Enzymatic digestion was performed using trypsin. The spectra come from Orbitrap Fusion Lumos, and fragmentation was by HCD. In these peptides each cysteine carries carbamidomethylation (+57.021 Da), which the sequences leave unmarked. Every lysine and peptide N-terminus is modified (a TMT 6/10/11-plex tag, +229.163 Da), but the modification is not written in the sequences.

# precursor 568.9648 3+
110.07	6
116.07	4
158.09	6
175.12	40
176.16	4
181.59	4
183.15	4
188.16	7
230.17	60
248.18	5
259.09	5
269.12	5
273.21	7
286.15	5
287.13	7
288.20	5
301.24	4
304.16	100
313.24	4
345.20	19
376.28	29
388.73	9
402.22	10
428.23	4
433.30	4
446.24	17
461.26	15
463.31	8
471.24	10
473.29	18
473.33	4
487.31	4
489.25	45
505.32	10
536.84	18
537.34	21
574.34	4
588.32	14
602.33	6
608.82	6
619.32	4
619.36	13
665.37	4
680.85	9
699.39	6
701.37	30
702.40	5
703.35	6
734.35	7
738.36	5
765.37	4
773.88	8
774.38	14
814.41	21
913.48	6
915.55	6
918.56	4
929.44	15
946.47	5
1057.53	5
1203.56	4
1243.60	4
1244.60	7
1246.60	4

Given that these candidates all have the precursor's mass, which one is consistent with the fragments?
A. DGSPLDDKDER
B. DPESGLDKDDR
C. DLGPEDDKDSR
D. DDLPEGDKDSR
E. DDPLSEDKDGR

A (DGSPLDDKDER). b and y ions matched: 13 for A, 3 for B, 3 for C, 3 for D and 3 for E.

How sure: confident
Fragment matches:
* 158.09 = y1-NH3
* 175.12 = y1
* 230.17 = cleaved tag
* 286.15 = y2-H2O
* 287.13 = y2-NH3
* 304.16 = y2
* 345.20 = b1
* 388.73 = y4++
* 402.22 = b2
* 446.24 = y5++
* 461.26 = a3
* 471.24 = b3-H2O
* 473.29 = internal-DK
* 489.25 = b3
* 588.32 = internal-DDK
* 602.33 = internal-KDE
* 608.82 = y8++
* 680.85 = y10++
* 699.39 = b5
* 701.37 = b9++
* 703.35 = internal-DDKD
* 814.41 = b6
* 913.48 = internal-PLDDKD
* 929.44 = b7